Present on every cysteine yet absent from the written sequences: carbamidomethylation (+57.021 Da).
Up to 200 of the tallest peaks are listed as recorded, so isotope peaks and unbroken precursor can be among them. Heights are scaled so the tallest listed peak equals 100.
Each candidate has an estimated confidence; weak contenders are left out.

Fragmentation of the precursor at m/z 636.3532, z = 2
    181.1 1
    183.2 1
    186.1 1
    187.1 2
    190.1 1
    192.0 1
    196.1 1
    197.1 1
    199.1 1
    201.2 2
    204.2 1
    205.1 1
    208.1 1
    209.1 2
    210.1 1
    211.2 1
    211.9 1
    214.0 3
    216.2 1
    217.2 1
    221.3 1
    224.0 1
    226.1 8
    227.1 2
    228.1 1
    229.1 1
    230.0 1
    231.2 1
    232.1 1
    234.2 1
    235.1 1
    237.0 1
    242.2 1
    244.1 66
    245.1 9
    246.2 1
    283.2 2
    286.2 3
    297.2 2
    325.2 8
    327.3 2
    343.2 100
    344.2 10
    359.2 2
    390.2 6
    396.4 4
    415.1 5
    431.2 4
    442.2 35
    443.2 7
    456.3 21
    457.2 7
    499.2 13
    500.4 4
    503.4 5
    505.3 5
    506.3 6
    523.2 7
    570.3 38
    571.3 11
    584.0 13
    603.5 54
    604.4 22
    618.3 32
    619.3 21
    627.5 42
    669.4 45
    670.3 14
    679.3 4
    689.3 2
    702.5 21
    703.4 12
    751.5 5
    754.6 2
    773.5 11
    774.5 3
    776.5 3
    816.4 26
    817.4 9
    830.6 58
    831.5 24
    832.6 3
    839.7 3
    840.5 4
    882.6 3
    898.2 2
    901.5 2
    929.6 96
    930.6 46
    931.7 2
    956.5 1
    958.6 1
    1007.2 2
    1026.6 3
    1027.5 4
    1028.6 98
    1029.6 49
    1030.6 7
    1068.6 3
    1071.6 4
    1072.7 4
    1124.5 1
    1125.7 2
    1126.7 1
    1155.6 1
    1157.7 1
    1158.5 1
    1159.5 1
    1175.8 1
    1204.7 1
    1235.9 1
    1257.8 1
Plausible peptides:
1. (+27.99)-QGEVGAVFIVPK (very likely, 90%)
Elemental formula: C59H94N14O17 | Monoisotopic mass: 1270.6921 Da | Mass error: -0.2 ppm | Matched intensity: 80% | Backbone bonds with an ion: 9 of 11 | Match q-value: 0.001 | Precursor neutral mass: 1270.692 Da | Order not fixed by the main ion series: Q1-G2, P11-K12
Explained peaks: y2 +PK (244.1), y3 +V (343.2), y4 +I (456.3), y5 +F (603.5), y6 +V (702.5), y7 +A (773.5), y8 +G (830.6), y9 +V (929.6), b2 +(+27.99)-QG (214.0), b4 +EV (442.2), b5 +G (499.2), b6 +A (570.3), b7 +V (669.4), b8 +F (816.4), b10 +IV (1028.6), y2-H2O (226.1), a9 (901.5), b3-H2O or y3-H2O (325.2), precursor-H2O^2 (627.5), b4 M+1 (443.2), y4 M+1 (457.2), b5 M+1 (500.4), b6 M+1 (571.3), y5 M+1 (604.4), b7 M+1 (670.3), y6 M+1 (703.4), y7 M+1 (774.5), b8 M+1 (817.4), y8 M+1 (831.5), y9 M+1 (930.6), b10 M+1 (1029.6)

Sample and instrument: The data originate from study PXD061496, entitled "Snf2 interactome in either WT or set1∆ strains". Species: Saccharomyces cerevisiae. The sample: material: Snf2-GFP affinity purification; extract: GFP nanobody pull-down, in-gel trypsin digest. Enzymatic digestion was performed using trypsin. MS used: Orbitrap Fusion. Low-resolution MS/MS; allow 0.5 m/z on fragment masses.